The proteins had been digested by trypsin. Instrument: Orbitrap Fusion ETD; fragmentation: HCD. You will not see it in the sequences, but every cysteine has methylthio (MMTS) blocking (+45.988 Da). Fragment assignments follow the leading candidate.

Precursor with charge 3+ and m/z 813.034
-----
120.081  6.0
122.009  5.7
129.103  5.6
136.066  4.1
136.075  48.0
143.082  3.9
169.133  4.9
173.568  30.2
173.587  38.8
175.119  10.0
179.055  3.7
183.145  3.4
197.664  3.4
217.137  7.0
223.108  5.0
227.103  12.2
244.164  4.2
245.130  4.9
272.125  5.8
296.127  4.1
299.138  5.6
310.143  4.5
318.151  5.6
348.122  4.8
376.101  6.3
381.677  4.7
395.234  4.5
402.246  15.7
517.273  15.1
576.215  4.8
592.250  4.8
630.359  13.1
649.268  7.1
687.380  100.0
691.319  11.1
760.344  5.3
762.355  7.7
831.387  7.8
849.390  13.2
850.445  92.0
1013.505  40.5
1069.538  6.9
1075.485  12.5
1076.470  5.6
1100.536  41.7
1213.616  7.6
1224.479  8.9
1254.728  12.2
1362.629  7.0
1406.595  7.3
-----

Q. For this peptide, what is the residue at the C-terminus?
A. Residue: arginine (R).

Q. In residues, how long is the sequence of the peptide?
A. 21 residues.

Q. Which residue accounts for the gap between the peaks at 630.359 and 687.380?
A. Gap: 57.021 | Match: glycine (G) | Residue mass: 57.021

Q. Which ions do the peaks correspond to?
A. 175.119 -> y1 +R | 402.246 -> y3 +NI | 517.273 -> y4 +D | 630.359 -> y5 +L | 687.380 -> y6 +G | 850.445 -> y7 +Y | 1013.505 -> y8 +Y | 1100.536 -> y9 +S | 1213.616 -> y10 +L | 1362.629 -> y11 +C | 245.130 -> b2 +IM | 592.250 -> b5 +EAM(ox) | 691.319 -> b6 +V | 762.355 -> b7 +A | 849.390 -> b8 +S | 1075.485 -> b10 +PE | 1224.479 -> b11 +C | 831.387 -> b8-H2O | 1406.595 -> b13-H2O | 217.137 -> a2 | 227.103 -> PE internal | 318.151 -> AM(ox)V internal | 348.122 -> EAM(ox) internal | 376.101 -> PEC internal | 576.215 -> PECLS internal | 136.075 -> immonium Y

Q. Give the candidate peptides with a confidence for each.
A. IMEAM(ox)VASPECLSYYGLDNIR, probable, 90%; or IM(ox)EAMVASPECLSYYGLDNIR, unlikely, 10%
Positional isomers that this scan does not fully resolve.

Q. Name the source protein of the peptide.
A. Secretoglobin family 2B member 20 (Scgb2b20, Q9JI02), residues 80 to 100; it is shared, with other genes numbering 1.

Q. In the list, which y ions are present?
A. y1, y3, y4, y5, y6, y7, y8, y9, y10 and y11.